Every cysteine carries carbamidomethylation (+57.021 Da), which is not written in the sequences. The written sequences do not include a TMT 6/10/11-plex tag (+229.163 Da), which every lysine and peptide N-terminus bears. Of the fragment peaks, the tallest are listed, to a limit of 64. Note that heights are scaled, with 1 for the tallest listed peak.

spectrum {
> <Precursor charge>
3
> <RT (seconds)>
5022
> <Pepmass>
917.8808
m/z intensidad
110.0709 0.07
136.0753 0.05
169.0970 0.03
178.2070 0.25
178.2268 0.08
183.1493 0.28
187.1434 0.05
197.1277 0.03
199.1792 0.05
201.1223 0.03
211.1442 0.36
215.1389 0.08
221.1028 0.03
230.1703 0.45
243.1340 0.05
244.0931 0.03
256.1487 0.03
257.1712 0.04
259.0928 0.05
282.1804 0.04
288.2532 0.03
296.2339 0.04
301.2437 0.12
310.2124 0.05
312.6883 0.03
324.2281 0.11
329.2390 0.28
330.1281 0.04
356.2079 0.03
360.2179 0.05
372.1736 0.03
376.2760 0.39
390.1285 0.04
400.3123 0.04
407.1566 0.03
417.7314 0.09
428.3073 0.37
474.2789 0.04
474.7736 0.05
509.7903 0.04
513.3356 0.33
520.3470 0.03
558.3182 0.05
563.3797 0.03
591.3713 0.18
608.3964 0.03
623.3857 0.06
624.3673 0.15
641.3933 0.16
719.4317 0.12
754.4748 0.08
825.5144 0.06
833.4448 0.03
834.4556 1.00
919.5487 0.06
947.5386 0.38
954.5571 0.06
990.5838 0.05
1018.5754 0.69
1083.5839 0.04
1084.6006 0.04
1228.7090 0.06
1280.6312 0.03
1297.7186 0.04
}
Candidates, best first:
  VVYQDLAPLILTIEEAIQHK (90%)
PTMs: only the fixed ones
Chemical formula: C122[13C]8H213N27[15N]2O35
Monoisotopic mass: 2750.5988 Da
Precursor mass error: +7.9 ppm
Explained intensity: 85%
Bond coverage: 15 of 19
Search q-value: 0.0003
Protein match: Aldehyde oxidase 1 (Aox1, O54754)
Measured neutral mass: 2750.621 Da
Residues the ladder does not order: P8-L9, T12-E14
Identified fragments: 376.2760 -> y1, 513.3356 -> y2, 257.1712 -> y2 2+, 641.3933 -> y3, 754.4748 -> y4, 825.5144 -> y5, 954.5571 -> y6, 1297.7186 -> y9, 329.2390 -> b1, 428.3073 -> b2, 591.3713 -> b3, 719.4317 -> b4, 834.4556 -> b5, 947.5386 -> b6, 1018.5754 -> b7, 1228.7090 -> b9, 623.3857 -> y3-H2O, 624.3673 -> y3-NH3, 312.6883 -> y3-NH3 2+, 301.2437 -> a1, 400.3123 -> a2, 563.3797 -> a3, 919.5487 -> a6, 990.5838 -> a7, 169.0970 -> AP internal, 183.1493 -> PL-CO internal, 187.1434 -> LT-CO internal, 197.1277 -> LT-H2O internal, 211.1442 -> PL internal, 215.1389 -> LT internal, 243.1340 -> IE internal, 244.0931 -> QD internal, 259.0928 -> EE internal, 282.1804 -> LAP internal, 324.2281 -> PLI internal, 330.1281 -> EEA internal, 372.1736 -> IEE internal, 407.1566 -> YQD internal, 110.0709 -> imm H, 136.0753 -> imm Y, 230.1703 -> cleaved tag

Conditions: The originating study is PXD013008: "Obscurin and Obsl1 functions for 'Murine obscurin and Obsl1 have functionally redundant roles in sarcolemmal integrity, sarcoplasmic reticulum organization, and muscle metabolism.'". The sample analysed here came from Mus musculus. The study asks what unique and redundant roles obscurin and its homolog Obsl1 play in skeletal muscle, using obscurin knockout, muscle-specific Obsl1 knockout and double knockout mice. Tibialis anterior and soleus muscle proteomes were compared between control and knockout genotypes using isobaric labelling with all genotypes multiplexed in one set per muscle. Sample conditions: run type: fraction series; material: soleus muscle. Proteolytic enzyme: trypsin. The instrument in this experiment was LTQ Orbitrap Elite; ions were fragmented by HCD.